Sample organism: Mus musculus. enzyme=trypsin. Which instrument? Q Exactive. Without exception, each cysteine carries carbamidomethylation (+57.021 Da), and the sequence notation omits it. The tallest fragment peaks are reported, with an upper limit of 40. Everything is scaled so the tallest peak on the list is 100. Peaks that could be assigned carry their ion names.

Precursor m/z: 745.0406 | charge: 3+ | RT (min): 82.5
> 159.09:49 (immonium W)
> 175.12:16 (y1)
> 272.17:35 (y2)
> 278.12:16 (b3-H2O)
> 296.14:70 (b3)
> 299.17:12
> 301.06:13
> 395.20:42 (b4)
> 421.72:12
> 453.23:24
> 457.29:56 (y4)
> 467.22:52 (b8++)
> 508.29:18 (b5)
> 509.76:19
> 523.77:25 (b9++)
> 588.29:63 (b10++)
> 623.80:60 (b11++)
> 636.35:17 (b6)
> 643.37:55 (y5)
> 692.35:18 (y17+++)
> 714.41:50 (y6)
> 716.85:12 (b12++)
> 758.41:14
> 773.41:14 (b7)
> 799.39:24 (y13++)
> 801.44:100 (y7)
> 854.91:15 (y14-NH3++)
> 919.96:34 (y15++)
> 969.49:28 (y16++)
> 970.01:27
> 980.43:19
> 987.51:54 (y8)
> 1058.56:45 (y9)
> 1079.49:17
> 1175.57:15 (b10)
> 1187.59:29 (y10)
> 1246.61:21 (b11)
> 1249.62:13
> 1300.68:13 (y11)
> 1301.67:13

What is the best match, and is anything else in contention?
ASHVIQHCLEAWSAWGKPR
Probability: 99%